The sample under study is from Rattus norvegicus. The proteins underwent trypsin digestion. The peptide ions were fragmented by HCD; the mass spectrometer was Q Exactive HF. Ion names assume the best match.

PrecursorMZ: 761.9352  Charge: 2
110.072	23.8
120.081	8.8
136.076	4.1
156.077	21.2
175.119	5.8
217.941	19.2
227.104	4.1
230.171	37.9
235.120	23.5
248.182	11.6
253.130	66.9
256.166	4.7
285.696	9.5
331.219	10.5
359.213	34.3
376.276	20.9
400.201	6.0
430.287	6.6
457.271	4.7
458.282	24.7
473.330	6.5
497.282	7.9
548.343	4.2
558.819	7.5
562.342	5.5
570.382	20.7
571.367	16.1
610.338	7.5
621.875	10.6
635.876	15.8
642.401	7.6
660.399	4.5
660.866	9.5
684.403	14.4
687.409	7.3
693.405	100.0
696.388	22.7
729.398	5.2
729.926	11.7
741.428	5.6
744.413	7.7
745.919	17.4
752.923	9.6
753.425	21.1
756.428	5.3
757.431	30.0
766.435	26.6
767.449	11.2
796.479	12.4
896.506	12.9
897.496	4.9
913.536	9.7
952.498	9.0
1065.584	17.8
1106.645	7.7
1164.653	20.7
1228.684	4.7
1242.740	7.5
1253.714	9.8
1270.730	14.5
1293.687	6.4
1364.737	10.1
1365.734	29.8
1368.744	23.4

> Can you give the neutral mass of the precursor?
M = (m/z − 1.00728) × 2 = 1521.856 Da.

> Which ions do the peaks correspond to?
y(2) (253.130), intact tag (230.171), b(1) (359.213), b(5) (757.431), y(6) (766.435), b(2) (458.282), Imm-H (110.072), y(2)-18 (235.120), y(1) (156.077), prec-17^2 (753.425), y(10) (1164.653), y(9) (1065.584), b(3) (571.367), b(9)^2 (635.876), b(9) (1270.730), b(10)^2 (684.403), b(6)-17 (896.506), a(1) (331.219), b(9)-17 (1253.714), b(6) (913.536), prec-18^2 (752.923), y(8) (952.498), Imm-F (120.081), b(7)-17^2 (497.282), b(8)-17 (1106.645), b(4) (642.401), y(5) (610.338), a(9) (1242.740), a(2) (430.287), y(3) (400.201), b(8)^2 (562.342), b(6)^2 (457.271)

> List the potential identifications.
1) (+229.16)-EVLADRPLFPH - 0.99

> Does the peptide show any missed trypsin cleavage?
Zero.

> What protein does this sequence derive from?
Heterogeneous nuclear ribonucleoprotein U (Hnrnpu, Q6IMY8), residues 411 to 421.